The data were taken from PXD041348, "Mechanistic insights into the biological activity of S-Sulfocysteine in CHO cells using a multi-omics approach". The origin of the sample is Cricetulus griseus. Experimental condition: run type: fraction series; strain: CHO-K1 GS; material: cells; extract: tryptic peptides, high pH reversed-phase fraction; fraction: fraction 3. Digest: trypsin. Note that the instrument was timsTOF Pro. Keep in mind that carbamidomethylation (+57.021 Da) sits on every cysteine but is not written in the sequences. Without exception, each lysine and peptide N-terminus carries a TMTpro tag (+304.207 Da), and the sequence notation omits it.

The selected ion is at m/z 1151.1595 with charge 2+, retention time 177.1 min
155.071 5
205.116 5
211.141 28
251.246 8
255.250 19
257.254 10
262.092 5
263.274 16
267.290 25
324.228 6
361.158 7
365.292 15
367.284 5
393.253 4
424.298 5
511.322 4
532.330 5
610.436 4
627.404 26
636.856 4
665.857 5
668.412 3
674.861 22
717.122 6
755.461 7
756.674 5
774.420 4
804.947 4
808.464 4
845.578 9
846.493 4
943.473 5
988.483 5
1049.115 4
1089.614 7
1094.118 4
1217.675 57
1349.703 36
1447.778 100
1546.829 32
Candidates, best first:
- GGISNILEEMVVQPLLVSV (confidence 85%)
- something else (confidence 15%)
PTMs: only the fixed ones
Molecular formula: C97[13C]7H178N22[15N]2O31S
Theoretical neutral mass: 2300.2986 Da
Intensity explained: 51%
Bond coverage: 7 of 18
Precursor neutral mass: 2300.304 Da
Cleavage: one end was not made by the enzyme
Order taken from the database: G1-I3, S4-I6, L7-E9, M10-V11, P14-V17, S18-V19
Ion assignments: y2 = 205.12 | internal-PL = 211.14 | internal-PLL = 324.23 | b3 = 532.33 | y6 = 627.40 | y7 = 755.46 | b6 = 846.49 | b9 = 1217.68 | b11 = 1447.78 | b12 = 1546.83